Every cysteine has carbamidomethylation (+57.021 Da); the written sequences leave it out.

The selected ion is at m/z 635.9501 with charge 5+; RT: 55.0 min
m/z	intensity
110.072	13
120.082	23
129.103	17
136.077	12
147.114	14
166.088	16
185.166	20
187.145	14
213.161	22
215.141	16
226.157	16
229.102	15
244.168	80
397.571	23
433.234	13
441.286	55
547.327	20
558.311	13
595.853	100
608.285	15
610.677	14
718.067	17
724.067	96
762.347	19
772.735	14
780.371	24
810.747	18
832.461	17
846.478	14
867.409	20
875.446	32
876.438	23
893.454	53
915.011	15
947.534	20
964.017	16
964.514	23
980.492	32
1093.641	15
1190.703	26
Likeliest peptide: ANDGHLATLLPMLHTESALPPDGRPTLLPK
Conf.: 0.90
Chemical formula: C141H231N39O42S; Calculated mass: 3174.6860 Da; Precursor mass error: +8.9 ppm; Cleavages seen: 11 of 29; Species: Homo sapiens
Assigned peaks: {"imm(H)": 110.072, "y(1)-H2O": 129.103, "y(1)": 147.114, "internal-TL-CO": 187.145, "internal-TL": 215.141, "y(2)-H2O": 226.157, "internal-PM": 229.102, "y(2)": 244.168, "y(11)^3": 397.571, "y(8)^2": 441.286, "y(10)^2": 547.327, "y(11)^2": 595.853, "b(6)": 608.285, "y(20)^3": 724.067, "b(8)": 780.371, "y(16)^2": 846.478, "b(9)-H2O": 875.446, "b(9)": 893.454, "y(17)^2": 915.011, "y(10)": 1093.641, "y(11)": 1190.703}

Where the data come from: Species of origin: Homo sapiens. Precursor fragmentation: HCD.